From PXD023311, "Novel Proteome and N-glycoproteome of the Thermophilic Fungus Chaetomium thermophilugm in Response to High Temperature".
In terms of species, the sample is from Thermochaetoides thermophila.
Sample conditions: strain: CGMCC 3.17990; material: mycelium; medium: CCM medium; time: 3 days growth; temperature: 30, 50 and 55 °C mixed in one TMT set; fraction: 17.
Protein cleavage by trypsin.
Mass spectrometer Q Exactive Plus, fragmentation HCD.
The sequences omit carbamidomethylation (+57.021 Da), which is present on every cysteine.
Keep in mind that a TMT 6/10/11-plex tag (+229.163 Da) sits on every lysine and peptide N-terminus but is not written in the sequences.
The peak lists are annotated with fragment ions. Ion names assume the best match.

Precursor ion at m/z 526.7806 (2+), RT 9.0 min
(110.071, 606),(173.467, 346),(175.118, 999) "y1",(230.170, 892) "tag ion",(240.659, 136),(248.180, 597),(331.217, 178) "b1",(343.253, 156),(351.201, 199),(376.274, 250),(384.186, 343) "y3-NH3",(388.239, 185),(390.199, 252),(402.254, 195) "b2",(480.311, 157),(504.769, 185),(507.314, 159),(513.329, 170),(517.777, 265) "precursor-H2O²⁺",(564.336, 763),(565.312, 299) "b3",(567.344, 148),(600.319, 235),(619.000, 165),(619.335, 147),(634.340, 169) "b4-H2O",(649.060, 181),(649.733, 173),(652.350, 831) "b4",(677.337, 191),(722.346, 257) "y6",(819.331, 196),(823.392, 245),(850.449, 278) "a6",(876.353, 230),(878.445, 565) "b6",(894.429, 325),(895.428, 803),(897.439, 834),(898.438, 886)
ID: TAYSPER (0.95)
PTMs: only the fixed ones | Intensity explained: 37% | Backbone bonds with an ion: 5 of 6 | Order not shown by the fragments: P5-E6